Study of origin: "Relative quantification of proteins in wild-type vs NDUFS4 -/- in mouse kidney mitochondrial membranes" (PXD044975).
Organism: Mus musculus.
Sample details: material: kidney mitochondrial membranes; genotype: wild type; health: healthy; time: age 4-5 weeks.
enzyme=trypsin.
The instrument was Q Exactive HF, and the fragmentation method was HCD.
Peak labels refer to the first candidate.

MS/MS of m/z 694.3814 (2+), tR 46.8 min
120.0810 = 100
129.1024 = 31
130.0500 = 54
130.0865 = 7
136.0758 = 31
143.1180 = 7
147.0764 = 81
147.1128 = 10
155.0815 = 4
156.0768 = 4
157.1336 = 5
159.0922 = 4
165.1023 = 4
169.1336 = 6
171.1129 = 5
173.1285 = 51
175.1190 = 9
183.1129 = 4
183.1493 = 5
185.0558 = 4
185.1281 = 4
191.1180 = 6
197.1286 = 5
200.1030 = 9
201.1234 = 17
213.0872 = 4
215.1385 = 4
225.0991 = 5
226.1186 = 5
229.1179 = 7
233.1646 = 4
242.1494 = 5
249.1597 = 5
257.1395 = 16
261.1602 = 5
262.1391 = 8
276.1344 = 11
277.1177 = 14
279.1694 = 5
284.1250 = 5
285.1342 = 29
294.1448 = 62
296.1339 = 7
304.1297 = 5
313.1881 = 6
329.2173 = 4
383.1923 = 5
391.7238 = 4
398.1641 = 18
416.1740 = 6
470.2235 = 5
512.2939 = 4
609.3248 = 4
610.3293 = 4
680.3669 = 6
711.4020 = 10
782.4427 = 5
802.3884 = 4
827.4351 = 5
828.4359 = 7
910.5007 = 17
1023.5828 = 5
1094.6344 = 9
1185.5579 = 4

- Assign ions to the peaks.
  147.0764 y(1) +Q
294.1448 y(2) +F
329.2173 b(3) +KLS
711.4020 b(7)
782.4427 b(8) +A
391.7238 b(8)++
910.5007 b(9) +Q
1023.5828 b(10) +L
512.2939 b(10)++
130.0500 y(1)-NH3
276.1344 y(2)-H2O
277.1177 y(2)-NH3
143.1180 int AV-CO
157.1336 int LA-CO
171.1129 int AV
173.1285 int LS-CO
183.1129 int LS-H2O
185.1281 int LA
200.1030 int AQ
201.1234 int LS
213.0872 int PD
242.1494 int QL
284.1250 int PDA
313.1881 int AQL
383.1923 int PDAV
120.0810 F immonium

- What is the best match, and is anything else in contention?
  1) KLSPDAVAQLAFQ (confident)

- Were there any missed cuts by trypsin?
  No cut occurred after K1, so the count is 1.

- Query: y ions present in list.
  y1 and y2.

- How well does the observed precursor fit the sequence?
  Taking 694.3826 as the calculated m/z, the error equals -1.8 ppm.